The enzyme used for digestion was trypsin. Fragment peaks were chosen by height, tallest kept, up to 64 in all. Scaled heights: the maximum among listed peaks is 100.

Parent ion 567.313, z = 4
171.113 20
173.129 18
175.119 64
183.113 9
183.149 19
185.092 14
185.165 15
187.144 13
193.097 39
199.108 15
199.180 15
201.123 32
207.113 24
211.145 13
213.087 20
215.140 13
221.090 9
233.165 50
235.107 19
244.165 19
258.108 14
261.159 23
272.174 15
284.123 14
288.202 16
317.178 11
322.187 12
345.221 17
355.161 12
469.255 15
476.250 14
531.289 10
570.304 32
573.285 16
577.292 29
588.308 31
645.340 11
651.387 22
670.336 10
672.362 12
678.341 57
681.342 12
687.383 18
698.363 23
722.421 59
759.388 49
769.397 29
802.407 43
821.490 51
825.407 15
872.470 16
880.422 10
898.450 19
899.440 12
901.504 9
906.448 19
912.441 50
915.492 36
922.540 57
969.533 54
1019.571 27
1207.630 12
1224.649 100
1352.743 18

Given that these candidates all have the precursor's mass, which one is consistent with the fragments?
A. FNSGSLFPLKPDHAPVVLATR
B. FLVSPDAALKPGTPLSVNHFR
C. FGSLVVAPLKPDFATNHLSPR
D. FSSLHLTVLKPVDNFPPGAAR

B, sequence FLVSPDAALKPGTPLSVNHFR.

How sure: confident
Fragment ions: 175.119 y1; 322.187 y2; 573.285 y4; 672.362 y5; 759.388 y6; 872.470 y7; 969.533 y8; 1224.649 y11; 1352.743 y12; 261.159 b2; 1207.630 y11-NH3; 233.165 a2; 258.108 internal DAA; 284.123 internal PDA; 355.161 internal PDAA
Another precursor seems to contribute: GYSFTTTAER (2+, m/z 566.77): 221.090 b2; 476.250 y4; 577.292 y5; 678.341 y6; 825.407 y7; 912.441 y8